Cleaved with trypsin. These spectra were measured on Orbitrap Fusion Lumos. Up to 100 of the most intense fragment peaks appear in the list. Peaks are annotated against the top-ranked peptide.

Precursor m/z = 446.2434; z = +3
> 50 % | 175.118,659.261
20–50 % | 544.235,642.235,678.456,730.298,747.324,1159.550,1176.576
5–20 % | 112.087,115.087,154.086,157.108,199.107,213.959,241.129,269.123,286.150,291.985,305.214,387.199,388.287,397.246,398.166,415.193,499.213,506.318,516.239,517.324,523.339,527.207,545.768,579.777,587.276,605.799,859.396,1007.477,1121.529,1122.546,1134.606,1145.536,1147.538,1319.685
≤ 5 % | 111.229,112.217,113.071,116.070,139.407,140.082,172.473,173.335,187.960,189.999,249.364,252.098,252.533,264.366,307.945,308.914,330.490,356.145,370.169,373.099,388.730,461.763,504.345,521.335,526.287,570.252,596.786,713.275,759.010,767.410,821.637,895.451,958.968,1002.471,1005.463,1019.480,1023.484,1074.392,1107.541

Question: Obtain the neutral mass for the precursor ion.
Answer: Evaluating 3 × (m/z − 1.00728) gives 1335.708 Da.

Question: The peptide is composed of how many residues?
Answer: 8 residues long.

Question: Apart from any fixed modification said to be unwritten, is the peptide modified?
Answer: Yes, the peptide bears a TMTpro tag on K7.

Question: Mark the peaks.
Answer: 175.118 = y1, 678.456 = y3, 397.246 = y4++, 461.763 = y5++, 526.287 = y6++, 286.150 = b2, 415.193 = b3, 544.235 = b4, 659.261 = b5, 730.298 = b6, 157.108 = y1-H2O, 388.730 = y4-NH3++, 269.123 = b2-NH3, 398.166 = b3-NH3, 527.207 = b4-NH3, 642.235 = b5-NH3, 713.275 = b6-NH3, 387.199 = a3, 516.239 = a4, 504.345 = int. AK[TMTpro], 112.087 = immonium R-NH3, 305.214 = intact tag

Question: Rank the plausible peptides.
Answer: REEEDAK[TMTpro]R
Conf.: 0.99

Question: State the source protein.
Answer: Troponin T, fast skeletal muscle (Tnnt3, Q9QZ47), residues 142 to 149.

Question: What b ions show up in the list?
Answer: b2, b3, b4, b5 and b6.